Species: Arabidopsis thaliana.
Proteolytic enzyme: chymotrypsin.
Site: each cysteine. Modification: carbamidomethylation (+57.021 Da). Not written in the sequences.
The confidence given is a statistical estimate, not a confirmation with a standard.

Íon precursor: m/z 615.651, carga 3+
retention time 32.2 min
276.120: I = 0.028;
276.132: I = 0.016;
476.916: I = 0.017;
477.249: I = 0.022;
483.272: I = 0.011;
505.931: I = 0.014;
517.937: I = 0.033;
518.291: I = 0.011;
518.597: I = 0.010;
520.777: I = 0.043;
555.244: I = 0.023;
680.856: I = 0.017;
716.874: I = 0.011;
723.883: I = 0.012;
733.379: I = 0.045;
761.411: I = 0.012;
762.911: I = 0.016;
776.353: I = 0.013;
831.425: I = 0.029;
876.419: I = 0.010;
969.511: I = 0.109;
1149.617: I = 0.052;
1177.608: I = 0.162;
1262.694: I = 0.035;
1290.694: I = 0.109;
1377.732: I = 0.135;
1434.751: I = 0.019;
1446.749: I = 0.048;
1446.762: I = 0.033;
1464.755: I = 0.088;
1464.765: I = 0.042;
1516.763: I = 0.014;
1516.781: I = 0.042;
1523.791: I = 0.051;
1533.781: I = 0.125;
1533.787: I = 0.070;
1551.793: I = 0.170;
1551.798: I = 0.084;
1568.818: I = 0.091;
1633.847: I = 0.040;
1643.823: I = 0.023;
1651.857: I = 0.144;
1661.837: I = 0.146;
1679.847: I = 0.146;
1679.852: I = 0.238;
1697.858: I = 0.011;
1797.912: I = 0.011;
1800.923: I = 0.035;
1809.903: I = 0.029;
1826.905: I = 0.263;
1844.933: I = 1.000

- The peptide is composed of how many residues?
  It contains 16 residues.

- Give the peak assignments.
  m/z 555.244: y5
m/z 876.419: y8 +AHL
m/z 969.511: b8
m/z 520.777: b9 2+ +A
m/z 1177.608: b10 +H
m/z 1290.694: b11 +L
m/z 1377.732: b12 +S
m/z 1464.755: b13 +S
m/z 1551.793: b14 +S
m/z 1679.847: b15 +Q
m/z 276.132: y2-H2O
m/z 680.856: b12-NH3 2+
m/z 1446.749: b13-H2O
m/z 723.883: b13-H2O 2+
m/z 1533.781: b14-H2O
m/z 1661.837: b15-H2O
m/z 831.425: b15-H2O 2+
m/z 1149.617: a10
m/z 1262.694: a11
m/z 1523.791: a14
m/z 1651.857: a15
m/z 1844.933: precursor

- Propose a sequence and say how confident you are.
  RRLLEGEDAHLSSSQF (very strong)

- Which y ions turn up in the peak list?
  y5 and y8.

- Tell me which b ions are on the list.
  b8, b9, b10, b11, b12, b13, b14 and b15.

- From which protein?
  Keratin, type I cytoskeletal 14 (KRT14, P02533, Homo sapiens), residues 416 to 431.

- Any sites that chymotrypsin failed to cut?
  3, after L3, L4 and L11.